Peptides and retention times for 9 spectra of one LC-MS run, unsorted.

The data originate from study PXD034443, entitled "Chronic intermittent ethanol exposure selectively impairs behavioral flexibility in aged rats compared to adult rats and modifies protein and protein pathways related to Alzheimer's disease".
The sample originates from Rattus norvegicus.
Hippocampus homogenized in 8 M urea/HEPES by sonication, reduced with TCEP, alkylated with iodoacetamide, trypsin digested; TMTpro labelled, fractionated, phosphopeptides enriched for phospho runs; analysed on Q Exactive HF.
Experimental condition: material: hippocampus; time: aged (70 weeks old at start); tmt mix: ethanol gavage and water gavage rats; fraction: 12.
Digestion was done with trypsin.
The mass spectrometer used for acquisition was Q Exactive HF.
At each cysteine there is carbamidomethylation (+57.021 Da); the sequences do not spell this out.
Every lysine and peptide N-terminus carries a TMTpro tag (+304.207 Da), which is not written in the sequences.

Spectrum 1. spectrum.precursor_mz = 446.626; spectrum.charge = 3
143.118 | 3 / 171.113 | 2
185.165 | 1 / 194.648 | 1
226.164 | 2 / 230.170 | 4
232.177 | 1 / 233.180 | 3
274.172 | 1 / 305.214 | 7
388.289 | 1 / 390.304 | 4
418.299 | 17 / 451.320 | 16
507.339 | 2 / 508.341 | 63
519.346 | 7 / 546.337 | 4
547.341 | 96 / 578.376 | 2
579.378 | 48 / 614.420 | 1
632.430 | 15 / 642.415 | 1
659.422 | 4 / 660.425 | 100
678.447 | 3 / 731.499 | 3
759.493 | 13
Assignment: LELVAGK (confidence 0.99)
Peak identities:
- y1 +K, 451.320
- y1++, 226.164
- y2 +G, 508.341
- y3 +A, 579.378
- y4 +V, 678.447
- b1 +L, 418.299
- b2 +E, 547.341
- b3 +L, 660.425
- b4 +V, 759.493
- b3-H2O, 642.415
- a1, 390.304
- a2, 519.346
- a3, 632.430
- a4, 731.499
- internal VA-CO, 143.118
- internal VA, 171.113
- tag ion, 305.214
Recorded at 66.9 min

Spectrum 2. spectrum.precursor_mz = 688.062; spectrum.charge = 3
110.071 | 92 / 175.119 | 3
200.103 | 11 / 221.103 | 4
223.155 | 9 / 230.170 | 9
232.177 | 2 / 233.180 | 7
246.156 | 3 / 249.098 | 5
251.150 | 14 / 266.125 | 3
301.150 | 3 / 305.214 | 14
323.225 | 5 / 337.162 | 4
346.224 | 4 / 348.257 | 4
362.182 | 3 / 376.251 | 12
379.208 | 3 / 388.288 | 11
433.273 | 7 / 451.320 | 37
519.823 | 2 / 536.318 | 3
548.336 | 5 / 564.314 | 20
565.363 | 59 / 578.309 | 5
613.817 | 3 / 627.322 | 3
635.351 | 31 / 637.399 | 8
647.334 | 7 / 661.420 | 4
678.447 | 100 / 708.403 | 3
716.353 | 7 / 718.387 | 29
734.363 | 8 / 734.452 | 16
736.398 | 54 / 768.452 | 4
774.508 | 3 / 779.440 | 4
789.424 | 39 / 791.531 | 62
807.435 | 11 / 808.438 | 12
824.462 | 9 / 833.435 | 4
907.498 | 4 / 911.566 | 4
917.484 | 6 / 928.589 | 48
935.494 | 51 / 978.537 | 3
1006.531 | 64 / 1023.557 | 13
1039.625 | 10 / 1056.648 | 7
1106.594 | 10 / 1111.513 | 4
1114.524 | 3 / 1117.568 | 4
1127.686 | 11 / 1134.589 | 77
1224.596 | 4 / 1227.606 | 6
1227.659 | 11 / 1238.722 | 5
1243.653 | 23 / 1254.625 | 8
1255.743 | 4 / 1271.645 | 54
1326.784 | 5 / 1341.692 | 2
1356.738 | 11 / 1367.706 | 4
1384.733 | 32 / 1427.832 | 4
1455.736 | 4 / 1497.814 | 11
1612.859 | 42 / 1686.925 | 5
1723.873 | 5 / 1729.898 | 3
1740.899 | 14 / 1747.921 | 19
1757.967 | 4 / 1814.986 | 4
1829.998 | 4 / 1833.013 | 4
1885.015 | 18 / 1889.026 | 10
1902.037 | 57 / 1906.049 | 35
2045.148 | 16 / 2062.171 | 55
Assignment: AGMATAQAQHLLNK (confidence 0.99)
Peak identities:
- y1 +K, 451.320
- y2 +N, 565.363
- y3 +L, 678.447
- y4 +L, 791.531
- y5 +H, 928.589
- y6 +Q, 1056.648
- y7 +A, 1127.686
- y8 +Q, 1255.743
- y9 +A, 1326.784
- y10 +T, 1427.832
- y13 +GMA, 1686.925
- b1 +A, 376.251
- b2 +G, 433.273
- b3 +M, 564.314
- b4 +A, 635.351
- b5 +T, 736.398
- b6 +A, 807.435
- b7 +Q, 935.494
- b8 +A, 1006.531
- b9 +Q, 1134.589
- b10 +H, 1271.645
- b11 +L, 1384.733
- b12 +L, 1497.814
- y2-NH3, 548.336
- y3-NH3, 661.420
- y4-NH3, 774.508
- y5-NH3, 911.566
- y6-NH3, 1039.625
- y8-NH3, 1238.722
- b5-H2O, 718.387
- b6-H2O, 789.424
- b7-H2O, 917.484
- b9-NH3, 1117.568
- b10-NH3, 1254.625
- b10-H2O++, 627.322
- b11-NH3, 1367.706
- a1, 348.257
- a3, 536.318
- a5, 708.403
- a6, 779.440
- a7, 907.498
- a8, 978.537
- a9, 1106.594
- a10, 1243.653
- a11, 1356.738
- parent, 2062.171
- internal AQ, 200.103
- internal HL-CO, 223.155
- internal HL, 251.150
- internal QH, 266.125
- internal TAQ, 301.150
- internal AQH, 337.162
- internal QHL, 379.208
- immonium H, 110.071
- tag ion, 305.214
Recorded at 54.4 min

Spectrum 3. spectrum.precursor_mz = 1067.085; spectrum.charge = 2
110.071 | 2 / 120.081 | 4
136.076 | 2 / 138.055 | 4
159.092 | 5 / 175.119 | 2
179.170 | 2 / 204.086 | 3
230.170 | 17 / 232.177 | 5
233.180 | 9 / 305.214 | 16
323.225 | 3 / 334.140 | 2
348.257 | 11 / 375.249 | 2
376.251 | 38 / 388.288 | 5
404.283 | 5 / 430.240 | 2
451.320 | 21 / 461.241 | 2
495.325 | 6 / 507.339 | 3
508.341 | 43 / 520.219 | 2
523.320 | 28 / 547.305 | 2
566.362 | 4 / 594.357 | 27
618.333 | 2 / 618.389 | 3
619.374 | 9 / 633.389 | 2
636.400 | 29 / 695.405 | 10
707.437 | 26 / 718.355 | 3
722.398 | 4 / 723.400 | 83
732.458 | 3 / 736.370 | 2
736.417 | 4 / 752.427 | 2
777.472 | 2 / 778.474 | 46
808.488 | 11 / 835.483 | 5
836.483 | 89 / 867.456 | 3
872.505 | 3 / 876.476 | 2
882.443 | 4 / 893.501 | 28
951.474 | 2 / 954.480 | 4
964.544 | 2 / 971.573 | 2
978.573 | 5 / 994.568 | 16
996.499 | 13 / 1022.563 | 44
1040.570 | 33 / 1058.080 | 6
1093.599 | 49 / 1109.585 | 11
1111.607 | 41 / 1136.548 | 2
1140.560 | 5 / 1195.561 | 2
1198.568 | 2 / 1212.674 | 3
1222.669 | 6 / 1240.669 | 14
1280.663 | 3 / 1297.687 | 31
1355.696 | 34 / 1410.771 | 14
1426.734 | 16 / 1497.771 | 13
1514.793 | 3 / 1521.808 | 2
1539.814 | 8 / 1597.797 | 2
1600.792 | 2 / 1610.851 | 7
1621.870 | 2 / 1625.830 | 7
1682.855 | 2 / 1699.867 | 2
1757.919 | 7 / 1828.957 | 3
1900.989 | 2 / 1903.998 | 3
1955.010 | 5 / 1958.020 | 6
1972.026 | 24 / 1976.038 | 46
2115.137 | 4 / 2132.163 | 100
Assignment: AFAELWAFDAAQGK (confidence 0.99)
Peak identities:
- y1 +K, 451.320
- y2 +G, 508.341
- y3 +Q, 636.400
- y4 +A, 707.437
- y5 +A, 778.474
- y6 +D, 893.501
- y7 +F, 1040.570
- y8 +A, 1111.607
- y9 +W, 1297.687
- y10 +L, 1410.771
- y11 +E, 1539.814
- y12 +A, 1610.851
- y13 +F, 1757.919
- b1 +A, 376.251
- b2 +F, 523.320
- b3 +A, 594.357
- b4 +E, 723.400
- b5 +L, 836.483
- b6 +W, 1022.563
- b7 +A, 1093.599
- b8 +F, 1240.669
- b9 +D, 1355.696
- b10 +A, 1426.734
- b11 +A, 1497.771
- b12 +Q, 1625.830
- b13 +G, 1682.855
- y3-H2O, 618.389
- y3-NH3, 619.374
- y6-NH3, 876.476
- y8-H2O++, 547.305
- y9-NH3, 1280.663
- y11-H2O, 1521.808
- b8-H2O, 1222.669
- a1, 348.257
- a2, 495.325
- a3, 566.362
- a4, 695.405
- a5, 808.488
- a6, 994.568
- a8, 1212.674
- parent-H2O++, 1058.080
- internal AFD, 334.140
- internal FAEL, 461.241
- internal WAFD, 520.219
- immonium F, 120.081
- immonium W, 159.092
- tag ion, 305.214
Recorded at 94.8 min

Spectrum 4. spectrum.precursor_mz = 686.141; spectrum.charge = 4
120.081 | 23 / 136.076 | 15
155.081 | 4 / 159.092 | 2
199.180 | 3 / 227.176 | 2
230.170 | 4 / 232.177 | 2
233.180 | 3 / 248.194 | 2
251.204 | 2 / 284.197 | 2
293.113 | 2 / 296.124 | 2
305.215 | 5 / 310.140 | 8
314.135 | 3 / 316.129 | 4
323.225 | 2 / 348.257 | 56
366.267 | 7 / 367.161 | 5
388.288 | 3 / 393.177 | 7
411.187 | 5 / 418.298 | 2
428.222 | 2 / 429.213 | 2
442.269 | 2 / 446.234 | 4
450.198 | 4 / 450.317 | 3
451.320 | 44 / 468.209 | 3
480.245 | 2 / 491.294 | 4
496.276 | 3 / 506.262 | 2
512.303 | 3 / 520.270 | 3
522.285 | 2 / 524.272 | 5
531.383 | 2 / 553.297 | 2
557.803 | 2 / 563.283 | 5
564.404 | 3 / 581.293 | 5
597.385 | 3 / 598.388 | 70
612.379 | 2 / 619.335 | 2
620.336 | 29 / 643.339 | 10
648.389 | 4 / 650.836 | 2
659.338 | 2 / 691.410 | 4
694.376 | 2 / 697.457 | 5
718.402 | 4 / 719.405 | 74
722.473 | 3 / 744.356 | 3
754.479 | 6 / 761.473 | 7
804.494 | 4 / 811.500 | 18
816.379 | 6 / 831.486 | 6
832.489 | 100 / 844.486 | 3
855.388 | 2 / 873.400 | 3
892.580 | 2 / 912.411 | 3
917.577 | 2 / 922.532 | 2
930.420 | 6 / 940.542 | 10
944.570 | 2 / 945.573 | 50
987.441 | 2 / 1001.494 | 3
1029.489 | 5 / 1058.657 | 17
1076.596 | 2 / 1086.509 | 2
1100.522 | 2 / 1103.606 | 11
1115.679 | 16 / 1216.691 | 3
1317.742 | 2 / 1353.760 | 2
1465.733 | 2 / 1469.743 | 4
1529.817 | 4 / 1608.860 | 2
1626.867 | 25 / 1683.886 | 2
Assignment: WEVLIIGPPDTLYEGGVFK (confidence 0.99)
Peak identities:
- y1 +K, 451.320
- y2 +F, 598.388
- y3 +V, 697.457
- y4 +G, 754.479
- y5 +G, 811.500
- y6 +E, 940.542
- y7 +Y, 1103.606
- y8 +L, 1216.691
- y9 +T, 1317.742
- y11 +PD, 1529.817
- y12 +P, 1626.867
- y13 +G, 1683.886
- b1 +W, 491.294
- b2 +E, 620.336
- b3 +V, 719.405
- b4 +L, 832.489
- b5 +I, 945.573
- b6 +I, 1058.657
- b7 +G, 1115.679
- y6-H2O, 922.532
- y12-H2O, 1608.860
- a3, 691.410
- a4, 804.494
- a5, 917.577
- internal GP, 155.081
- internal LI-CO, 199.180
- internal LI, 227.176
- internal IIG, 284.197
- internal YE, 293.113
- internal PDT-H2O, 296.124
- internal PPD, 310.140
- internal PDT, 314.135
- internal GPPD, 367.161
- internal PPDT, 411.187
- internal PPDTL, 524.272
- immonium F, 120.081
- immonium Y, 136.076
- immonium W, 159.092
- tag ion, 305.215
Recorded at 104.3 min

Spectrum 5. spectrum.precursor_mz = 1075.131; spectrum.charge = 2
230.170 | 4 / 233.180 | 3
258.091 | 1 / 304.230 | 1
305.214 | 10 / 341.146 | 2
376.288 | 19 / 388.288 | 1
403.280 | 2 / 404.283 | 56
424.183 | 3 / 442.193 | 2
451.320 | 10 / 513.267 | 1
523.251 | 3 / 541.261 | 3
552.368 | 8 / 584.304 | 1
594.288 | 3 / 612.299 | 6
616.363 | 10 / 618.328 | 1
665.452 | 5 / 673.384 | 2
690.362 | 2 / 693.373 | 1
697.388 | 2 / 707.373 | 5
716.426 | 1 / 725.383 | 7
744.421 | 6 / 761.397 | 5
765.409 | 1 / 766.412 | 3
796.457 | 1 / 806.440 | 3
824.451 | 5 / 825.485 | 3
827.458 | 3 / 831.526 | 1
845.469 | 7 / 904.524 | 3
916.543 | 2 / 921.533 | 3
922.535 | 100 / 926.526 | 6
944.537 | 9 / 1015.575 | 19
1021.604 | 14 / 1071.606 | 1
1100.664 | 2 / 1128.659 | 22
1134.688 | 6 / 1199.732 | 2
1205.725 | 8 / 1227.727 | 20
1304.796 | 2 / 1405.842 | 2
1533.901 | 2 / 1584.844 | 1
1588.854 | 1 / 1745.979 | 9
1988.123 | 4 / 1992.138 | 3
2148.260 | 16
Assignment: VPDGATVALVPCLTK (confidence 0.99)
Peak identities:
- y1 +K, 451.320
- y2 +T, 552.368
- y3 +L, 665.452
- y4 +C, 825.485
- y5 +P, 922.535
- y6 +V, 1021.604
- y7 +L, 1134.688
- y8 +A, 1205.725
- y9 +V, 1304.796
- y10 +T, 1405.842
- y12 +GA, 1533.901
- y14 +PD, 1745.979
- b1 +V, 404.283
- b3 +PD, 616.363
- b4 +G, 673.384
- b5 +A, 744.421
- b6 +T, 845.469
- b7 +V, 944.537
- b8 +A, 1015.575
- b9 +L, 1128.659
- b10 +V, 1227.727
- y5-H2O, 904.524
- b6-H2O, 827.458
- b7-H2O, 926.526
- a1, 376.288
- a5, 716.426
- a7, 916.543
- a9, 1100.664
- a10, 1199.732
- internal PC, 258.091
- internal PDGA, 341.146
- internal PDGAT, 442.193
- internal PDGATV, 541.261
- tag ion, 305.214
Recorded at 86.4 min

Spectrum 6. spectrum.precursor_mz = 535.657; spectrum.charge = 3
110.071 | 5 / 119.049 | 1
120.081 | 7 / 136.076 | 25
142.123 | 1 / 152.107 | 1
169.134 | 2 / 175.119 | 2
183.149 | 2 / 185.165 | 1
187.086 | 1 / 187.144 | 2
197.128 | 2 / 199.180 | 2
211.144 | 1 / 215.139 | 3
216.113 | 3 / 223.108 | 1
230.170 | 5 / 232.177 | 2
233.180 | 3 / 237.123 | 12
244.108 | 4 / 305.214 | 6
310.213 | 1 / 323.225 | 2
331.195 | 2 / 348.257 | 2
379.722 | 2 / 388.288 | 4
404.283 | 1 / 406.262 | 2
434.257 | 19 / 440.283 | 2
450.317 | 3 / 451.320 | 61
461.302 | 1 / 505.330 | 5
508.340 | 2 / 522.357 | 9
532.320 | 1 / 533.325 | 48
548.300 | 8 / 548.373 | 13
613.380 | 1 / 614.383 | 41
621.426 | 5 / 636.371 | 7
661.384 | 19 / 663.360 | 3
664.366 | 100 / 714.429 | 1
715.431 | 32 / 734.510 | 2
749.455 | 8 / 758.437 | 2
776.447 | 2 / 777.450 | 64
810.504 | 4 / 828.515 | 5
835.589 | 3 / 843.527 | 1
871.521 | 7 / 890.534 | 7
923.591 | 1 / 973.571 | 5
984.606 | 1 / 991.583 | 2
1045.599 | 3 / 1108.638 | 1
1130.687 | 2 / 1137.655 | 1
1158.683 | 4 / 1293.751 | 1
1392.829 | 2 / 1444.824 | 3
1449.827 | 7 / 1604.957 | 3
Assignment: EVMLLTYK (confidence 0.99)
Peak identities:
- y1 +K, 451.320
- y2 +Y, 614.383
- y3 +T, 715.431
- y4 +L, 828.515
- b1 +E, 434.257
- b2 +V, 533.325
- b3 +M, 664.366
- b4 +L, 777.450
- b5 +L, 890.534
- b6 +T, 991.583
- y4-H2O, 810.504
- y5-H2O, 923.591
- b6-H2O, 973.571
- a1, 406.262
- a2, 505.330
- a3, 636.371
- a4, 749.455
- parent, 1604.957
- internal LT-CO, 187.144
- internal LT-H2O, 197.128
- internal LT, 215.139
- immonium Y, 136.076
- tag ion, 305.214
Further peaks fit a co-eluting peptide: QDLPILVAK, charge 3, m/z 535.68; its peaks: y2 522.357, b2 548.300, y3 621.426, b3 661.384, y4 734.510, b4 758.437, b5 871.521, b6 984.606
Recorded at 78.0 min

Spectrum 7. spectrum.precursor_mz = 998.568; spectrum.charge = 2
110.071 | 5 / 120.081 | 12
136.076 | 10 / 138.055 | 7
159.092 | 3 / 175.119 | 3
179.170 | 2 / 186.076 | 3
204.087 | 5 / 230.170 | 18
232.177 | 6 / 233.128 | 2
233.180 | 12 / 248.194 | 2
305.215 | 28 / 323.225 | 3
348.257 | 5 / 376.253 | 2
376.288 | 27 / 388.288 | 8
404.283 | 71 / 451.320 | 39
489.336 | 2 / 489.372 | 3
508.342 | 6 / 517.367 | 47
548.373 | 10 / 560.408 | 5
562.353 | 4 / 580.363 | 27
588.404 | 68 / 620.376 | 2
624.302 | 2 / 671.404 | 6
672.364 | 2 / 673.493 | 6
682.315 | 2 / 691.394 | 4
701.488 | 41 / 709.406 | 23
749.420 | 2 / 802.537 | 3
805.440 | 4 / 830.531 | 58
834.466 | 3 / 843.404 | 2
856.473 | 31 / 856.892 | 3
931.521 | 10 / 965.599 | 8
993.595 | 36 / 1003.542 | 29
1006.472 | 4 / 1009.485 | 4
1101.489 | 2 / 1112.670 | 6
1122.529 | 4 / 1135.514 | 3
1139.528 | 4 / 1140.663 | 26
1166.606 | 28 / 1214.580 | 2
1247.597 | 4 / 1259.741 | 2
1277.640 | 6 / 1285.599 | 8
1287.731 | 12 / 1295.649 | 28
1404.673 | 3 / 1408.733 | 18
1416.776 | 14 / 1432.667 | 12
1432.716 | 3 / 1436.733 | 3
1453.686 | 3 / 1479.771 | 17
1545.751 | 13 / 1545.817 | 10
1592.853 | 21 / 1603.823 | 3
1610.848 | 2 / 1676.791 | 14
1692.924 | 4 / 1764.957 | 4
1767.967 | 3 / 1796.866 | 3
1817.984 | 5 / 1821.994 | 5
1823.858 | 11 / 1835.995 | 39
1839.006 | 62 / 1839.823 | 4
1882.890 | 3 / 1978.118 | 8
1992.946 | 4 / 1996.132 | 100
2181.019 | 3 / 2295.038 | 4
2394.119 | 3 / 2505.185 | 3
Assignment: VLAIEYFFEEK (confidence 0.99)
Peak identities:
- y1 +K, 451.320
- y2 +E, 580.363
- y3 +E, 709.406
- y4 +F, 856.473
- y5 +F, 1003.542
- y6 +Y, 1166.606
- y7 +E, 1295.649
- y8 +I, 1408.733
- y9 +A, 1479.771
- y10 +L, 1592.853
- b1 +V, 404.283
- b2 +L, 517.367
- b3 +A, 588.404
- b4 +I, 701.488
- b5 +E, 830.531
- b6 +Y, 993.595
- b7 +F, 1140.663
- b8 +F, 1287.731
- b9 +E, 1416.776
- b10 +E, 1545.817
- y2-H2O, 562.353
- y3-H2O, 691.394
- y7-H2O, 1277.640
- a1, 376.288
- a2, 489.372
- a3, 560.408
- a4, 673.493
- a5, 802.537
- a6, 965.599
- a7, 1112.670
- a8, 1259.741
- parent, 1996.132
- immonium F, 120.081
- immonium Y, 136.076
- tag ion, 305.215
Recorded at 101.4 min

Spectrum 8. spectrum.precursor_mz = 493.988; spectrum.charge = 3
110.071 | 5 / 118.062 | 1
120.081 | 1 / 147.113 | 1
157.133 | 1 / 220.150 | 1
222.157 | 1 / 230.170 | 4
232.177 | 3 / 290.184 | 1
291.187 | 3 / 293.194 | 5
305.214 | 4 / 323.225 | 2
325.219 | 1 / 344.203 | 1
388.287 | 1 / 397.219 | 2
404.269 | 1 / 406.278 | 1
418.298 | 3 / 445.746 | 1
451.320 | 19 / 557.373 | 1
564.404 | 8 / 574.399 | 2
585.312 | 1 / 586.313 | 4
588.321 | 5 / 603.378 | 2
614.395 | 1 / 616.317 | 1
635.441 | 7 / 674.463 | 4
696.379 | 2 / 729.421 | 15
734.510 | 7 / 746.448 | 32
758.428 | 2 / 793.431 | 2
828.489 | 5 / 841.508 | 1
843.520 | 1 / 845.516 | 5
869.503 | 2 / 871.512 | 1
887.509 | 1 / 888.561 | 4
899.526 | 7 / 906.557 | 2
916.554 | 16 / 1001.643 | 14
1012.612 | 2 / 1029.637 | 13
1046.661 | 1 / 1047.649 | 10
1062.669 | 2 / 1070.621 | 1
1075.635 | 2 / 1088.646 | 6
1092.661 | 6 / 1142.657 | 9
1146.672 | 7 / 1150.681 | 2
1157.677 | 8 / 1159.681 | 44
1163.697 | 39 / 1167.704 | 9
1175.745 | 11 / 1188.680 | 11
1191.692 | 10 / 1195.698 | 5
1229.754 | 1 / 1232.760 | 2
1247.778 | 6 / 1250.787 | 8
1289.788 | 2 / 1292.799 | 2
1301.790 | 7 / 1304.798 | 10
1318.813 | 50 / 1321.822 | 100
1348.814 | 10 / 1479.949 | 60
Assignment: LRGDVAIK (confidence 0.99)
Peak identities:
- y1 +K, 451.320
- y2 +I, 564.404
- y3 +A, 635.441
- y4 +V, 734.510
- y6 +GD, 906.557
- b1 +L, 418.298
- b2 +R, 574.399
- b4 +GD, 746.448
- b5 +V, 845.516
- b6 +A, 916.554
- b7 +I, 1029.637
- b2-NH3, 557.373
- b3-NH3, 614.395
- b4-NH3, 729.421
- b5-NH3, 828.489
- b6-NH3, 899.526
- b7-NH3, 1012.612
- a6, 888.561
- a7, 1001.643
- parent, 1479.949
- tag ion, 305.214
Recorded at 43.9 min

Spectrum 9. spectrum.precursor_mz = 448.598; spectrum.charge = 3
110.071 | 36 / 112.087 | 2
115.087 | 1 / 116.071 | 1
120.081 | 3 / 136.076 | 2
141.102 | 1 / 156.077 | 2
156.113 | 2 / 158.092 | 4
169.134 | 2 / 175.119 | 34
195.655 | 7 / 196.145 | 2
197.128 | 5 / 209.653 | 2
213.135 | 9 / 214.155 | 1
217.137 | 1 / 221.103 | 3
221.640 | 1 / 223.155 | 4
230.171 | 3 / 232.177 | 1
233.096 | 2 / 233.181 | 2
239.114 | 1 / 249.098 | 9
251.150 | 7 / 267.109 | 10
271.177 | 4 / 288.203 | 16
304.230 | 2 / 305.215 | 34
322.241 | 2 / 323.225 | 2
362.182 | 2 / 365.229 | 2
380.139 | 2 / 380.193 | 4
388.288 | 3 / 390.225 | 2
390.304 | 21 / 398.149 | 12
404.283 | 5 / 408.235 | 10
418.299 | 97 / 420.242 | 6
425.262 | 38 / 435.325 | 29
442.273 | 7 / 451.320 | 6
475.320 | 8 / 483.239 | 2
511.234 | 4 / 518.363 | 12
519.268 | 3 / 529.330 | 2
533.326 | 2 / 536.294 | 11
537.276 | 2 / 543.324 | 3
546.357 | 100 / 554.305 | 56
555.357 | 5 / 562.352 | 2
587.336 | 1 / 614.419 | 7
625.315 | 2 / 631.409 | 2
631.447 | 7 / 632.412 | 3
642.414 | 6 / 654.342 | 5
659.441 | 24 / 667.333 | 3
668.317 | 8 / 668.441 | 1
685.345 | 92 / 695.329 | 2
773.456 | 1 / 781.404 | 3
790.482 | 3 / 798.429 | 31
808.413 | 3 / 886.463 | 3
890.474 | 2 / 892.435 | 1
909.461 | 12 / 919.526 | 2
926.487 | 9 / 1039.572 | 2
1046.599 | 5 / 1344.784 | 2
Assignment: LQIMEHLR (confidence 0.99)
Peak identities:
- y1 +R, 175.119
- y2 +L, 288.203
- y3 +H, 425.262
- y3++, 213.135
- y4 +E, 554.305
- y5 +M, 685.345
- y6 +I, 798.429
- y7 +Q, 926.487
- b1 +L, 418.299
- b2 +Q, 546.357
- b3 +I, 659.441
- b4 +M, 790.482
- b5 +E, 919.526
- y1-NH3, 158.092
- y2-NH3, 271.177
- y3-NH3, 408.235
- y4-H2O, 536.294
- y4-NH3, 537.276
- y5-H2O, 667.333
- y5-NH3, 668.317
- y6-NH3, 781.404
- y7-NH3, 909.461
- b2-NH3, 529.330
- b3-NH3, 642.414
- b4-NH3, 773.456
- a1, 390.304
- a2, 518.363
- a3, 631.447
- internal HL-CO, 223.155
- internal EH-CO, 239.114
- internal EH-H2O, 249.098
- internal HL, 251.150
- internal EH, 267.109
- internal EHL-H2O, 362.182
- internal MEH-H2O, 380.139
- internal EHL, 380.193
- internal MEH, 398.149
- internal IMEH, 511.234
- immonium H, 110.071
- immonium R-NH3, 112.087
- tag ion, 305.215
Recorded at 56.0 min